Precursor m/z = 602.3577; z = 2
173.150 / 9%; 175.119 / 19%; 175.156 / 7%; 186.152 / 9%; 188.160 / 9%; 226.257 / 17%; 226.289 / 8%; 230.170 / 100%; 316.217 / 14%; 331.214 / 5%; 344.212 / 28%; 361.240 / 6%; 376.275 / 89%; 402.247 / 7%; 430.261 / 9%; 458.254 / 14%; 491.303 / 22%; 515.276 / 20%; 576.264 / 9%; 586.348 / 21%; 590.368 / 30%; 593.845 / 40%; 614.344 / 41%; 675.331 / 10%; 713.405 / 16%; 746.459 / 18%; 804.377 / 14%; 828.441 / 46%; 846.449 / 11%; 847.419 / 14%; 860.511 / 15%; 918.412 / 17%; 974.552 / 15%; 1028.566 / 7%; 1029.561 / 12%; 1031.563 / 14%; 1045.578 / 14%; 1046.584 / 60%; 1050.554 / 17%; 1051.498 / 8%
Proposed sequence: [TMT6plex]-NNGVVDK[TMT6plex] - 0.99
Modifications: a TMT 6/10/11-plex tag on the N-terminus and a TMT 6/10/11-plex tag on K7
Calculated monoisotopic mass: 1202.7025 Da
Precursor mass error: -1.4 ppm
Explained intensity: 61%
Bonds covered: 6 of 6
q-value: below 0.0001
Protein's organism: Homo sapiens
Observed mass: 1202.701 Da
Assignments:
230.170  intact tag
316.217  a1
344.212  b1
376.275  y1
430.261  a2
458.254  b2
491.303  y2
515.276  b3
586.348  a4
590.368  y3
593.845  precursor-NH3^2
614.344  b4
713.405  b5
746.459  y5
828.441  b6

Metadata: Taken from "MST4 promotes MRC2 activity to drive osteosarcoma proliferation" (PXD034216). Species sampled: Homo sapiens. Sample details: strain: SaOS-2; material: osteosarcoma cells; tmt mix: MST4 overexpression and empty vector control, three replicates each. Digestion protease: trypsin. Acquisition: HCD on Orbitrap Fusion.